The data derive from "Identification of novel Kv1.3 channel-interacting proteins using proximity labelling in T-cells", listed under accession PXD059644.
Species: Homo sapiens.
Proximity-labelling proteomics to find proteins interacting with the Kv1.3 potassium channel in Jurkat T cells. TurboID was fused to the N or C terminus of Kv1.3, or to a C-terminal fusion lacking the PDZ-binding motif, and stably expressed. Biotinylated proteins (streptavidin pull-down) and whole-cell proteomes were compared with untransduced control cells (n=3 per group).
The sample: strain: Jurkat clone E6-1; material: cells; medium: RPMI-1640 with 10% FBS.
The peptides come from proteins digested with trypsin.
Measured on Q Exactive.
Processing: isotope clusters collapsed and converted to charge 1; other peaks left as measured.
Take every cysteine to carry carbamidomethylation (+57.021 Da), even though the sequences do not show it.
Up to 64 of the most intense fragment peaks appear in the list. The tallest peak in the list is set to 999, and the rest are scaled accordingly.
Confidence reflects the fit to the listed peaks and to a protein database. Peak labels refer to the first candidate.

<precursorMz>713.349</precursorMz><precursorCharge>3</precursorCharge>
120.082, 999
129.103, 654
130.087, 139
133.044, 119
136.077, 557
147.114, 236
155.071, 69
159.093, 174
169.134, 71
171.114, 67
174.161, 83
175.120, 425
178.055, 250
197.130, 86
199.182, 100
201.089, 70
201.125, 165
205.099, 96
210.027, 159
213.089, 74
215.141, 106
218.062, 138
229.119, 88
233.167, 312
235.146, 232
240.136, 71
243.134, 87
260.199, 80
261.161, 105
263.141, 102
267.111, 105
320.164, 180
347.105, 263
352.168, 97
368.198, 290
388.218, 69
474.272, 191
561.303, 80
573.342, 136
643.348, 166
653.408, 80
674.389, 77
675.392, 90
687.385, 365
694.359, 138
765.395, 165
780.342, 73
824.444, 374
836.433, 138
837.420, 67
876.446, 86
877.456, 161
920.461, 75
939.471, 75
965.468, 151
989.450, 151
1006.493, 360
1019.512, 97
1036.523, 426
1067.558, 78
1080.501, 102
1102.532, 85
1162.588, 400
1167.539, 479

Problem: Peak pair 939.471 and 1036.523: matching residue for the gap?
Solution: The gap comes to 97.052. The residue that fits is proline (P), residue mass 97.053.

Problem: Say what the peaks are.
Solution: 175.120 y1 +R | 474.272 y4 +AVE | 573.342 y5 +V | 687.385 y6 +N | 824.444 y7 +H | 939.471 y8 +D | 1036.523 y9 +P | 205.099 b2 +FG | 352.168 b3 +F | 989.450 b8 | 1102.532 b9 +L | 120.082 imm F

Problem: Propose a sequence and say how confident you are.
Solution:
#1 FGFLHEEELPDHNVAVER (0.99)

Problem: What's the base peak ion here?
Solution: The identity of the m/z 120.082 peak is imm F: the immonium ion of phenylalanine.